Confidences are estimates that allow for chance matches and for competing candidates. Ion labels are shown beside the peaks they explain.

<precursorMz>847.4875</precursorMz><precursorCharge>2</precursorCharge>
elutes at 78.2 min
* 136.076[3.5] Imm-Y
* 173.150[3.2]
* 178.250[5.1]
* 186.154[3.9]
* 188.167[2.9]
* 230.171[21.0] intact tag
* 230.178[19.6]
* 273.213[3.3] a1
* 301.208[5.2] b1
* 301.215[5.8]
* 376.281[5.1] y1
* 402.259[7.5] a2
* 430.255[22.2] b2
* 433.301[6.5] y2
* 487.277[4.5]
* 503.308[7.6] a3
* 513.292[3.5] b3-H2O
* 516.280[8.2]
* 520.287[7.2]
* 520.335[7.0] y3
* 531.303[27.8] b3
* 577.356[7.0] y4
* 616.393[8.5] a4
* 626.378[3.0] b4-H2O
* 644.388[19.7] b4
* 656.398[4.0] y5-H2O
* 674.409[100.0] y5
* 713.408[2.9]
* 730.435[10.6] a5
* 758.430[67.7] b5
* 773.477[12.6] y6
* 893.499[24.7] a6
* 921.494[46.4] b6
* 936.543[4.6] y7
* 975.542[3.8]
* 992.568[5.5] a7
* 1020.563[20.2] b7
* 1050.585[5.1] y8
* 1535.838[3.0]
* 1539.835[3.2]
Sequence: (+229.16)-AETLNYVPGSGK(+229.16), probability 0.99
Calculated monoisotopic mass: 1692.9452 Da | Precursor error: +9.0 ppm | Backbone bonds with an ion: 11 of 11 | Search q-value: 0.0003 | Protein: 3-chloro-4-hydroxyphenylacetate reductive dehalogenase (cprA, P81594) | Location: 43-54 | Observed mass: 1692.960 Da | Specificity: one end was not made by the enzyme

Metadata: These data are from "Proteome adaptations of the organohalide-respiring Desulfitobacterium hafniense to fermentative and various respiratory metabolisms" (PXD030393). The biological material was derived from Desulfitobacterium hafniense DCB-2. The sample: strain: DCB-2; material: cells; extract: OFF-Gel peptide fraction; fraction: 05. The peptides come from proteins digested with trypsin. Spectra were recorded on Orbitrap Fusion Lumos using HCD fragmentation.